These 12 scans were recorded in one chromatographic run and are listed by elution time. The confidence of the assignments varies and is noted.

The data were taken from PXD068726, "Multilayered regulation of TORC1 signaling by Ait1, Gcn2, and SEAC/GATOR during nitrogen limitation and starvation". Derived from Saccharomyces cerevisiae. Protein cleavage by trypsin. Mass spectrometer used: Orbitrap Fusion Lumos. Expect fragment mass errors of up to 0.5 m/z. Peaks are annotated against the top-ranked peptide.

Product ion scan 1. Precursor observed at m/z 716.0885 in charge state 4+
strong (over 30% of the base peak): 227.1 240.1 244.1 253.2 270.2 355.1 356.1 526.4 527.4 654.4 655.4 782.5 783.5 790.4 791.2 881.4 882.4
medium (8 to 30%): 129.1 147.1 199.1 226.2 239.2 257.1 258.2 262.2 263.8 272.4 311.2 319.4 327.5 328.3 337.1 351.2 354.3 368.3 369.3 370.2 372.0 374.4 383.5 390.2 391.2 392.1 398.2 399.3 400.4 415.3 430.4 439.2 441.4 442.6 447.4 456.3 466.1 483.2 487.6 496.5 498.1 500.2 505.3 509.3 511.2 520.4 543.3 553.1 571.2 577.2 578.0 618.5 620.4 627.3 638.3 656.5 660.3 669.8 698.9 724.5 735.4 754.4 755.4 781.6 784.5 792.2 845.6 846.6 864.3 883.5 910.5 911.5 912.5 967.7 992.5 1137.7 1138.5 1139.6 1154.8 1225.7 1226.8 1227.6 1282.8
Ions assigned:
ion	m/z
y1	147.1
y2	262.2
y3	390.2
y4	527.4
y5	655.4
y7	881.4
y7^2	441.4
y9	1138.5
y10	1225.7
y13^2	790.4
b2	270.2
b3	398.2
b4	526.4
b4^2	263.8
b5	654.4
b7	911.5
b7^2	456.3
b8^2	520.4
b9^2	578.0
y1-H2O	129.1
y5-NH3	638.3
y8-NH3	992.5
b2-NH3	253.2
b4-NH3 or y4-H2O	509.3
y5 M+1	656.5
y7 M+1	882.4
b7 M+1	912.5
y10 M+1	1226.8
Hits:
1) LRQQQQ(+0.98)QQDQPEQSEQPEQHQDK, 65%
2) LRQQQQQ(+0.98)QDQPEQSEQPEQHQDK, 25%
3) LRQQQQQQ(+0.98)DQPEQSEQPEQHQDK, 10%
Too few site-determining ions to place the modification firmly.

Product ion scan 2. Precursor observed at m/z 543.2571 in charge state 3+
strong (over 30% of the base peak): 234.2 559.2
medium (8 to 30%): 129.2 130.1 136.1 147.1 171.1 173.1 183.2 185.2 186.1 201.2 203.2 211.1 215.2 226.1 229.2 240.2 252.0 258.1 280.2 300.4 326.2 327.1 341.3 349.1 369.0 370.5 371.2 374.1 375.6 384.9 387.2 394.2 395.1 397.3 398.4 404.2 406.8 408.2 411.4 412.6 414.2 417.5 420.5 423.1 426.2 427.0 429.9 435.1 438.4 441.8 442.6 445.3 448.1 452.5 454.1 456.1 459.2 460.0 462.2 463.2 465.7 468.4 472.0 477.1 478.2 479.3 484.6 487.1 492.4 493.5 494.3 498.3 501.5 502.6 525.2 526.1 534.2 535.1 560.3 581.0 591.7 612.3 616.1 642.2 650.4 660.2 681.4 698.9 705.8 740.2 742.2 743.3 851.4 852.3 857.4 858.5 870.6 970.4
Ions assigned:
ion	m/z
y1	147.1
y2	234.2
y3	349.1
y4	462.2
y5	559.2
y6	660.2
y12^2	698.9
b3	387.2
b5	612.3
b6-H3PO4^2	341.3
b9-H3PO4	970.4
y5 M+1	560.3
Hits:
1) TERPQS(+79.97)STTPIDSK via the M+1 peak, 65%
2) TERPQSS(+79.97)TTPIDSK via the M+1 peak, 25%
Too few site-determining ions to place the modification firmly.

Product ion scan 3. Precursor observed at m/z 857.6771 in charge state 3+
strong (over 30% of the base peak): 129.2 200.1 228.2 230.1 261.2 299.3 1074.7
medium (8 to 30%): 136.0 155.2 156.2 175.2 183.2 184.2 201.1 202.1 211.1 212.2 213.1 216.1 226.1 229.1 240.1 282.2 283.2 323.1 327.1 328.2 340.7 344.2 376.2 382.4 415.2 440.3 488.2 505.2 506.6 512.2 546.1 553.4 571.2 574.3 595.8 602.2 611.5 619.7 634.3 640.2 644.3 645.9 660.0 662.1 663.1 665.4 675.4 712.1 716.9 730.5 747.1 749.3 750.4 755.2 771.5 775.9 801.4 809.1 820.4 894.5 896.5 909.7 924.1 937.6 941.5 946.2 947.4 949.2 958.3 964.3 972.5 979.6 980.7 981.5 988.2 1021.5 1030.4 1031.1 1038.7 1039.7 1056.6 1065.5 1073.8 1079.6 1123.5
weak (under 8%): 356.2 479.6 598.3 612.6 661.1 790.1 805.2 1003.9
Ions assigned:
ion	m/z
y2	261.2
y3	376.2
y4	505.2
y5	634.3
y6	749.3
y7	820.4
b2	228.2
b3	299.3
y1-H2O	129.2
y4-NH3	488.2
b2-NH3	211.1
b3-NH3	282.2
b9-NH3	941.5
a2	200.1
y6 M+1	750.4
Hits:
1) NLATQTQNSSKQDS(+79.97)S(+79.97)ADEEDNK via the M+1 peak, 55%
2) NLATQTQNSS(+79.97)KQDS(+79.97)SADEEDNK via the M+1 peak, 15%
3) NLATQTQNSS(+79.97)KQDSS(+79.97)ADEEDNK via the M+1 peak, 10%
4) NLATQTQNS(+79.97)SKQDS(+79.97)SADEEDNK via the M+1 peak, 5%
Too few site-determining ions to place the modification firmly.

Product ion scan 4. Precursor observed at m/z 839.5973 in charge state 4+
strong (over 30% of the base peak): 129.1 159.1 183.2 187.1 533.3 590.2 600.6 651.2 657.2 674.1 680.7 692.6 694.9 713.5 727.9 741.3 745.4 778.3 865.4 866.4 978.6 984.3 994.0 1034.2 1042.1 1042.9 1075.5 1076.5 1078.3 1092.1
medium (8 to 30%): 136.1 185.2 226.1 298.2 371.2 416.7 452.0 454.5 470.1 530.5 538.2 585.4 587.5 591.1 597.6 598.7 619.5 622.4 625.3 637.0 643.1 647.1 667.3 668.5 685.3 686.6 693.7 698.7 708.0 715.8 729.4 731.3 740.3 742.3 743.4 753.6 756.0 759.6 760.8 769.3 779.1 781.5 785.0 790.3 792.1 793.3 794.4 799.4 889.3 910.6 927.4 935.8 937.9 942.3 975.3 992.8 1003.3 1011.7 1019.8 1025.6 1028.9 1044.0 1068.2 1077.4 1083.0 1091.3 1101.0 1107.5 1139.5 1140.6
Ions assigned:
ion	m/z
y5	533.3
y6	590.2
y8	778.3
y9	865.4
y11	1075.5
b16^2	1034.2
y1-H2O	129.1
b5-H3PO4	625.3
b6-H3PO4	740.3
b17-H3PO4^2	1042.1
b4-H2O or y11^2	538.2
b17^3 or b18-H3PO4^3	727.9
b17^2 or b18-H3PO4^2	1091.3
imm Y	136.1
y6 M+1	591.1
y9 M+1	866.4
y11 M+1	1076.5
Hits:
1) DFRHS(+79.97)DS(+79.97)YSDNETNHTNVPISSTGGTNNK via the M+1 peak, 20%
2) DFRHSDS(+79.97)YS(+79.97)DNETNHTNVPISSTGGTNNK via the M+1 peak, 20%
3) DFRHSDS(+79.97)Y(+79.97)SDNETNHTNVPISSTGGTNNK via the M+1 peak, 15%
4) DFRHSDSY(+79.97)S(+79.97)DNETNHTNVPISSTGGTNNK via the M+1 peak, 15%
Too few site-determining ions to place the modification firmly.

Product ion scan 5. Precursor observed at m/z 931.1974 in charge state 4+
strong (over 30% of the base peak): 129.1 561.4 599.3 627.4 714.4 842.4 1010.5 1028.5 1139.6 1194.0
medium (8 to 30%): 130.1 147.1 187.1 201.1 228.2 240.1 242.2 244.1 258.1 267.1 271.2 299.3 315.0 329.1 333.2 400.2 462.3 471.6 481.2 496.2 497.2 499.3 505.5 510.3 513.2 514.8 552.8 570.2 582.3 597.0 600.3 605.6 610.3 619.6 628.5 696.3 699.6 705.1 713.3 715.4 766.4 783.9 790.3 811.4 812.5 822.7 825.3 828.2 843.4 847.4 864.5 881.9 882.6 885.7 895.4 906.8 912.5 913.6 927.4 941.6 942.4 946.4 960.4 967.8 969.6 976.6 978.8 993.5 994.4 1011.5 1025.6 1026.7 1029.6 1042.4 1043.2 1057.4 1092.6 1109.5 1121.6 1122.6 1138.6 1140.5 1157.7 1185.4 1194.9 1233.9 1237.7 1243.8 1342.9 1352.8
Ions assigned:
ion	m/z
y1	147.1
y3	333.2
y4	462.3
y5	599.3
y6	714.4
y7	842.4
y8	941.6
y9	1028.5
y9^2	514.8
b2	228.2
b3	299.3
b5	499.3
b6	627.4
b8	811.4
b9	912.5
b10	1025.6
b11	1139.6
y1-H2O	129.1
y5-NH3	582.3
y7-NH3	825.3
y9-H2O	1010.5
b5-H2O	481.2
b6-NH3	610.3
b11-H2O	1121.6
a3	271.2
b18^2 or b27^3	927.4
precursor-H3PO4^4	906.8
y5 M+1	600.3
b6 M+1	628.5
y6 M+1	715.4
y7 M+1	843.4
y8 M+1	942.4
b10 M+1	1026.7
y9 M+1	1029.6
Hits:
1) KVAAEQPSTLNAESIKGEDS(+79.97)GSADVQSVQDHESVK via the M+1 peak, 45%
2) KVAAEQPSTLNAESIKGEDSGS(+79.97)ADVQSVQDHESVK via the M+1 peak, 45%
3) KVAAEQPSTLNAESIKGEDSGSADVQS(+79.97)VQDHESVK via the M+1 peak, 5%
Too few site-determining ions to place the modification firmly.

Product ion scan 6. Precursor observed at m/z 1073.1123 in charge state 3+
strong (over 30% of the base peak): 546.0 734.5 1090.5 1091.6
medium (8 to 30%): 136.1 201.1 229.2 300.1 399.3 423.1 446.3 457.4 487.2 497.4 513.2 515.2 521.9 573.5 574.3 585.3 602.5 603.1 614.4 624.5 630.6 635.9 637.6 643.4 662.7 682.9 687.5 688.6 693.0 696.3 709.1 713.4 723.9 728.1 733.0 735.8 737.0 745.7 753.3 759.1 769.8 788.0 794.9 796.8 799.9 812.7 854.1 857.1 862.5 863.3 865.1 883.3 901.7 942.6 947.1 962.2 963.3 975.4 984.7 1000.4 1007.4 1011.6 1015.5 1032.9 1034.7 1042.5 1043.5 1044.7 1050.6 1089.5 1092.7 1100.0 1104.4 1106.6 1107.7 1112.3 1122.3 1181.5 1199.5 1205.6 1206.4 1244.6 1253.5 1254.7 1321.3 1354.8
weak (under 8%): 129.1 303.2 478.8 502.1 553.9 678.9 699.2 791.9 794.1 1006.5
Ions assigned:
ion	m/z
y2	303.2
y4	487.2
y5	574.3
y6	734.5
y7	862.5
y9	1090.5
y9^2	546.0
y10	1253.5
y11	1354.8
y17^2	962.2
y19^3	699.2
b9	1122.3
y1-H2O	129.1
b8^2 or y8^2	497.4
imm Y	136.1
y9 M+1	1091.6
y10 M+1	1254.7
Hits:
1) M(+15.99)SDEEHTFETADAGSS(+79.97)ATYPMQC(+57.02)SALRK via the M+1 peak, 30%
2) M(+15.99)SDEEHTFET(+79.97)ADAGSSATYPMQC(+57.02)SALRK via the M+1 peak, 25%
3) M(+15.99)SDEEHT(+79.97)FETADAGSSATYPMQC(+57.02)SALRK via the M+1 peak, 25%
4) M(+15.99)S(+79.97)DEEHTFETADAGSSATYPMQC(+57.02)SALRK via the M+1 peak, 15%
Too few site-determining ions to place the modification firmly.

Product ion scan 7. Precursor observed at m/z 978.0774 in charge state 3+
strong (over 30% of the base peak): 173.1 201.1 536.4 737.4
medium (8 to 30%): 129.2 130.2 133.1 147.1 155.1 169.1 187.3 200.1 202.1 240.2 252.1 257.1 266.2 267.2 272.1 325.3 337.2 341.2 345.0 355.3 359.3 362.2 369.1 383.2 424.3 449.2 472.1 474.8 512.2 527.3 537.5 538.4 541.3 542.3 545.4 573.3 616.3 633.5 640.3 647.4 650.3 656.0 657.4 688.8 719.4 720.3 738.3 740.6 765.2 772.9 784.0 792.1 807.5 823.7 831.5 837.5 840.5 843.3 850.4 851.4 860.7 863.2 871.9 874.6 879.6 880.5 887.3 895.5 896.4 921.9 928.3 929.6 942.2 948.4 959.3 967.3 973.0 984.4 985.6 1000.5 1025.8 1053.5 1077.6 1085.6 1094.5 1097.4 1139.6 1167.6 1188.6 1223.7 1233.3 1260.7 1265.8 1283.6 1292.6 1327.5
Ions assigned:
ion	m/z
y1	147.1
y3	362.2
y4	449.2
y5	536.4
y6	650.3
y7	737.4
y8	850.4
y10	1094.5
y11	1223.7
b2	201.1
b3	272.1
b6	573.3
y2-H2O	257.1
y7-H2O	719.4
y7-NH3	720.3
y12-H3PO4	1292.6
b4-H2O	341.2
b10-H3PO4	1000.5
a2	173.1
a11	1167.6
y7 M+1	738.3
y8 M+1	851.4
Hits:
1) SIASTLKDDS(+79.97)PSVC(+57.02)S(+79.97)EDEISNSSSQK via the M+1 peak, 45%
2) SIAST(+79.97)LKDDSPSVC(+57.02)S(+79.97)EDEISNSSSQK via the M+1 peak, 15%
3) SIASTLKDDS(+79.97)PS(+79.97)VC(+57.02)SEDEISNSSSQK via the M+1 peak, 10%
4) SIAS(+79.97)TLKDDSPSVC(+57.02)S(+79.97)EDEISNSSSQK via the M+1 peak, 10%
Too few site-determining ions to place the modification firmly.

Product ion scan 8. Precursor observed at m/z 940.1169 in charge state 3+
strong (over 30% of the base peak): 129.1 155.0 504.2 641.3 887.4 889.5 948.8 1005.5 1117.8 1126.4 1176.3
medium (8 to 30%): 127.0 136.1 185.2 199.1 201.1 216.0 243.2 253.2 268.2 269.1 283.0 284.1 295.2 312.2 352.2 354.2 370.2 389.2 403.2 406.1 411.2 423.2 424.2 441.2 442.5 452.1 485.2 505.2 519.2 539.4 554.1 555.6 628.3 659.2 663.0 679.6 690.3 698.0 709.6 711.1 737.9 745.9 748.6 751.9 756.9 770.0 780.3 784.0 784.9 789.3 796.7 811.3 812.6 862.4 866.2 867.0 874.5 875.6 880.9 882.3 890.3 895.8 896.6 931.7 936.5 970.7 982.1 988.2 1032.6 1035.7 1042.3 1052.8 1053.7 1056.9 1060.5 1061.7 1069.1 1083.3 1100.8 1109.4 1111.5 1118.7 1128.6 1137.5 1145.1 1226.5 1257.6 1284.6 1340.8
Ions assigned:
ion	m/z
y3	389.2
y4	504.2
y5	641.3
y15^2	889.5
y19^2	1117.8
b2	155.0
b4	370.2
b19^2	1032.6
y1-H2O	129.1
y17-H3PO4^2	948.8
y18-H3PO4^2	1005.5
y20-H3PO4^2	1126.4
b4-H2O	352.2
b5-NH3	452.1
a2	127.0
Hits:
1) GPNTVNQLESLNSREAGS(+79.97)ELHDLEK via the M+1 peak, 65%
2) GPNTVNQLESLNS(+79.97)REAGSELHDLEK via the M+1 peak, 25%
Too few site-determining ions to place the modification firmly.

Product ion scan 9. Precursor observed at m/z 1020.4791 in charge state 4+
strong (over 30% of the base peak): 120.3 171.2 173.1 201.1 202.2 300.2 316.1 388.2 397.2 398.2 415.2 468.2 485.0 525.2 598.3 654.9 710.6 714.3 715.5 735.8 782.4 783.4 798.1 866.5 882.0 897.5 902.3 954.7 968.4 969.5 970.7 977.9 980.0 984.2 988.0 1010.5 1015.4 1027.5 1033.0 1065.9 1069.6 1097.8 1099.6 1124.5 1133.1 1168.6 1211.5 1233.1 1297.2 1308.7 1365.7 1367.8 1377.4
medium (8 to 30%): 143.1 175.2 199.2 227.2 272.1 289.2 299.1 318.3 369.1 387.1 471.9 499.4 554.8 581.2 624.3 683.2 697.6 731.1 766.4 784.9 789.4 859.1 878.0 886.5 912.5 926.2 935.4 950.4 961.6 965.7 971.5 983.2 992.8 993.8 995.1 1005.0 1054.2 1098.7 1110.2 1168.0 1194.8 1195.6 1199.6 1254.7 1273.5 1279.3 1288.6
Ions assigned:
ion	m/z
y1	175.2
y2	289.2
y3	388.2
y4	525.2
y5	624.3
y7	782.4
y8	897.5
y9	968.4
y11	1211.5
y12	1308.7
y13	1365.7
y17^2	912.5
b2	201.1
b3	300.2
b4	387.1
b7	714.3
a2	173.1
y2-NH3 or a3	272.1
y10 or y20^2	1097.8
imm F	120.3
y7 M+1	783.4
Hits:
1) SLVSNNVGIFPTSAEEAS(+79.97)RQSQTDNGPNEADSAVHVNR via the M+1 peak, 40%
2) SLVSNNVGIFPTSAEEASRQS(+79.97)QTDNGPNEADSAVHVNR via the M+1 peak, 35%
3) SLVSNNVGIFPTSAEEASRQSQT(+79.97)DNGPNEADSAVHVNR via the M+1 peak, 10%
4) SLVSNNVGIFPTS(+79.97)AEEASRQSQTDNGPNEADSAVHVNR via the M+1 peak, 5%
Too few site-determining ions to place the modification firmly.

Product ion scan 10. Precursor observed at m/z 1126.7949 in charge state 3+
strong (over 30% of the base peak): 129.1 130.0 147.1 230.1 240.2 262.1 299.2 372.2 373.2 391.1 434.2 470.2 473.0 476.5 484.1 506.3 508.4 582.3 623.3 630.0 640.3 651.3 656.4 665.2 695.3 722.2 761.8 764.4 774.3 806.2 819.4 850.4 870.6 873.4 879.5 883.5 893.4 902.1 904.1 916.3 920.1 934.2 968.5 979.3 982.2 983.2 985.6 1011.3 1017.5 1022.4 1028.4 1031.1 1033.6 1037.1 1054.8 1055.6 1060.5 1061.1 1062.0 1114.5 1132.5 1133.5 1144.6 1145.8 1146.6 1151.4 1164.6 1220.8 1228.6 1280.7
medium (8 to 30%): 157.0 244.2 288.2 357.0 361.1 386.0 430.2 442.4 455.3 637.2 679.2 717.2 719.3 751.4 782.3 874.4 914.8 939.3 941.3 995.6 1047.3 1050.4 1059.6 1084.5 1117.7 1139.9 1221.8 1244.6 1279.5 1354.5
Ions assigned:
ion	m/z
y1	147.1
y2	262.1
y3	391.1
y4	506.3
y6	764.4
y7	893.4
y8	1022.4
y9	1151.4
y10	1279.5
y14^2	883.5
b2	230.1
b4	484.1
b9	1132.5
b16^2	985.6
y1-H2O	129.1
y2-H2O	244.2
Hits:
1) TQS(+79.97)SESRLYELS(+79.97)AEDLEKEEEEEDEDK via the M+1 peak, 40%
2) TQSS(+79.97)ESRLYELS(+79.97)AEDLEKEEEEEDEDK via the M+1 peak, 15%
3) TQS(+79.97)SES(+79.97)RLYELSAEDLEKEEEEEDEDK via the M+1 peak, 10%
4) TQSSES(+79.97)RLYELS(+79.97)AEDLEKEEEEEDEDK via the M+1 peak, 10%
Too few site-determining ions to place the modification firmly.

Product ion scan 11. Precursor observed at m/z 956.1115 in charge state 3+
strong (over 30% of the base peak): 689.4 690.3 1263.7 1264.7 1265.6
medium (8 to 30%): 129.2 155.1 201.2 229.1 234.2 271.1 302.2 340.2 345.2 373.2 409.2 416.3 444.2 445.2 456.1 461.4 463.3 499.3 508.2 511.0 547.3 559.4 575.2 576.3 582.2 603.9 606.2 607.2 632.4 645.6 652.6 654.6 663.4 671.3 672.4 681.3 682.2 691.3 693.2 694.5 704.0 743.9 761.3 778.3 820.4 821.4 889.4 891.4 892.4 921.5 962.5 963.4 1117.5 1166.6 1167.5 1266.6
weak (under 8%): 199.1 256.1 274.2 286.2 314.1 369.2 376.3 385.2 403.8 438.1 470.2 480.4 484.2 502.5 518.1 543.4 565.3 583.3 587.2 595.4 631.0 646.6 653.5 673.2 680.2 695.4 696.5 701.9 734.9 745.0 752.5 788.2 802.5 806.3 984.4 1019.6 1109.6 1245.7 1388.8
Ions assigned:
ion	m/z
y2	234.2
y4	376.3
y5	463.3
y7	689.4
y7^2	345.2
y8	820.4
y9	891.4
y10	962.5
y11	1109.6
y12	1166.6
y13	1263.7
y13^2	632.4
b2	271.1
b3	438.1
b6	761.3
b7	889.4
b9	1117.5
b9^2	559.4
b12^2	701.9
b13^2	752.5
y7-H2O	671.3
y7-NH3	672.4
b3-H3PO4	340.2
b4-H2O	587.2
b5-H3PO4	606.2
b8-H2O	984.4
b9-H3PO4	1019.6
b11-H3PO4^2	595.4
a1 or y1-H2O	129.2
b5-H3PO4 M+1	607.2
y7-NH3 M+1	673.2
y7 M+1	690.3
y8 M+1	821.4
y9 M+1	892.4
y10 M+1	963.4
y12 M+1	1167.5
y13 M+1	1264.7
Hits:
1) RNS(+79.97)S(+79.97)VGKIDLGDTVPGFAAMPESAASK via the M+1 peak, 99%
Mods: phosphorylation on S3 and phosphorylation on S4
Calculated monoisotopic mass: 2864.2817 Da
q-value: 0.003

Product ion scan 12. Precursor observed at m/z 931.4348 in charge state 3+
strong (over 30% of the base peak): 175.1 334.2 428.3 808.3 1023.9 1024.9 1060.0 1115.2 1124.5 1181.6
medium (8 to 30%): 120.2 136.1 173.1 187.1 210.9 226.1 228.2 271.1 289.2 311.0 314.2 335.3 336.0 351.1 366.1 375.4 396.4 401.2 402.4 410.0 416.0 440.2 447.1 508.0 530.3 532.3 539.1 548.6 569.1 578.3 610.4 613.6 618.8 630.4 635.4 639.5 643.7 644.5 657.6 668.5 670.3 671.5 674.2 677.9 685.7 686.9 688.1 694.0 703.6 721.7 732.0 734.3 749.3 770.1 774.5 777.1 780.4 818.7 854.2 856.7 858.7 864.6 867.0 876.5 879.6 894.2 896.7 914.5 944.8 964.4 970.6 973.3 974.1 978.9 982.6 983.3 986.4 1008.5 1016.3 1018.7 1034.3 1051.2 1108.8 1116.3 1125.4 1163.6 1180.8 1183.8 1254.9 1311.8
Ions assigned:
ion	m/z
y1	175.1
y3	401.2
y8	876.5
y16^2	914.5
y17^2	978.9
y20^2	1108.8
b2	187.1
b3	334.2
b9	964.4
y19-H3PO4^2	1023.9
y22-H3PO4^2	1180.8
imm F	120.2
Hits:
1) DAFLEATSEDEIISRAS(+79.97)SDASDLLR via the M+1 peak, 45%
2) DAFLEATSEDEIIS(+79.97)RASSDASDLLR via the M+1 peak, 40%
3) DAFLEATSEDEIISRASS(+79.97)DASDLLR via the M+1 peak, 10%
Too few site-determining ions to place the modification firmly.